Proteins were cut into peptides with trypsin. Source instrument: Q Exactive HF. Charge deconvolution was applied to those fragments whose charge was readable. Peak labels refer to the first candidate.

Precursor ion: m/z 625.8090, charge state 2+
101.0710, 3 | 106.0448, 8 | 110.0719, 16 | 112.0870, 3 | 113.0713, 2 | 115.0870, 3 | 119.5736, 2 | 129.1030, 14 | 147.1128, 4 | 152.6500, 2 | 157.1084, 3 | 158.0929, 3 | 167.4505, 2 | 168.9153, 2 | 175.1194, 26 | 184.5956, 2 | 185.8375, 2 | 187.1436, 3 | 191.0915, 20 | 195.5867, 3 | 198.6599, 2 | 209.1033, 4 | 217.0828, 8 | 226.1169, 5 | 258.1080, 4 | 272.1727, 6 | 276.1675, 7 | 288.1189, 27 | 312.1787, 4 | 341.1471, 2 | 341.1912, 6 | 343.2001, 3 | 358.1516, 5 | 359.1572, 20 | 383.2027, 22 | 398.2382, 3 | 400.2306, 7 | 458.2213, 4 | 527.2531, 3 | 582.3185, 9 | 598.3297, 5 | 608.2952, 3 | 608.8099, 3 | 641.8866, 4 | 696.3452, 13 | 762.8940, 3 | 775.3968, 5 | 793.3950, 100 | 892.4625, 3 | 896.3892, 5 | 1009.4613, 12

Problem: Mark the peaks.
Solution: 110.0719 -> H immonium, 112.0870 -> R-NH3 immonium, 157.1084 -> y1-H2O, 158.0929 -> y1-NH3, 175.1194 -> y1, 217.0828 -> b2, 258.1080 -> internal DAA, 288.1189 -> b3, 312.1787 -> y2, 341.1471 -> b4-H2O, 359.1572 -> b4, 458.2213 -> b5, 696.3452 -> y6, 793.3950 -> y7, 892.4625 -> y8

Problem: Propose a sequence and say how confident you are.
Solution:
1) TDAAVPPGTEHR, probability 99%

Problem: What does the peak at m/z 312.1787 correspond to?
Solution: m/z 312.1787 is y2: the last 2 residues (HR), charge 1+.

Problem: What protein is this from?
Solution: Sporulation and cell division protein (SRIMR7_34105, A0ABY3ZCR2), residues 111 to 122.